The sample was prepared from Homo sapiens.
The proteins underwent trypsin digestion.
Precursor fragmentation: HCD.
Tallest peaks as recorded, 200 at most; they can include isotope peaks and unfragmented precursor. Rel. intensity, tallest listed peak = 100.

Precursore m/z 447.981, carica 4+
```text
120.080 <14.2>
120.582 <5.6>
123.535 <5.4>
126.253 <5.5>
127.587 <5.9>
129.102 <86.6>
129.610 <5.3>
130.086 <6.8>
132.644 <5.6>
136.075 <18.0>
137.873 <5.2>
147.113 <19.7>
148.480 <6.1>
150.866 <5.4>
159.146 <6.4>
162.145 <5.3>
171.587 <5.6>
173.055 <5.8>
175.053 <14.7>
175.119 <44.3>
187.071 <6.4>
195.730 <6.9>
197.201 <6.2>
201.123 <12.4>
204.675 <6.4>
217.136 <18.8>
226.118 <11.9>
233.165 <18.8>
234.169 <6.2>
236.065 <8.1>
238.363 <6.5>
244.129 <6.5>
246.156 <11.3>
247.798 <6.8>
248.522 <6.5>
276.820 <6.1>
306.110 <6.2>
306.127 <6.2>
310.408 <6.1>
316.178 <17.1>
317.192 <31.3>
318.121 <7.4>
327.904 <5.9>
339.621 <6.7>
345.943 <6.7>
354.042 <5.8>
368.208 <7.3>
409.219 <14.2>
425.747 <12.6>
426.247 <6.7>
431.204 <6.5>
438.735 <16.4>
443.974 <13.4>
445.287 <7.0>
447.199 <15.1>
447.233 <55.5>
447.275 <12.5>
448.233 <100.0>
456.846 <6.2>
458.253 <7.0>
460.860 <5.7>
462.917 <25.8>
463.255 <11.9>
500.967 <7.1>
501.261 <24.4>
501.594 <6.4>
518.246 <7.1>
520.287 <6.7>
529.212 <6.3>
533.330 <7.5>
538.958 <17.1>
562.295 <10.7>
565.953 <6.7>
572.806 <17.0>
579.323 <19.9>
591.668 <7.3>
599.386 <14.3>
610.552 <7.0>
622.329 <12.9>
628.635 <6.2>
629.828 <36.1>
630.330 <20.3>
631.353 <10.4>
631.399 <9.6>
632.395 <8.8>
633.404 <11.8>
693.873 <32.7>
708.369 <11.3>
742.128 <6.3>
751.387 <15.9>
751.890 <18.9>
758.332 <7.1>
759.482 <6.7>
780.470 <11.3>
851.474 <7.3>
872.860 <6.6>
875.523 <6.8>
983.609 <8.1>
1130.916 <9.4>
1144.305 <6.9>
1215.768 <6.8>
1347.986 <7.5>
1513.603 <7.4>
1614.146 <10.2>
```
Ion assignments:
175.119,y1 +R
246.156,y2 +A
317.192,y3 +A
445.287,y4 +K
631.353,y6 +GE
316.178,y6++
572.806,y10++
629.828,y11++ +N
693.873,y12++ +K
462.917,y12+++
751.387,y13++ +D
501.261,y13+++
538.958,y14+++ +I
175.053,b1 +[Carbamyl]-M
463.255,y12+++ isotope
501.594,y13+++ isotope
630.330,y11++ isotope
751.890,y13++ isotope
Ranking:
- [Carbamyl]-MIDKNLREDGEKAAR (high)
Modified residues: carbamylation on the N-terminus | Theoretical neutral mass: 1787.8948 Da | Matched intensity: 28% | Cleavages seen: 10 of 14 | Measured neutral mass: 1787.895 Da | Residues whose order the peaks leave open: L6-D9, G10-E11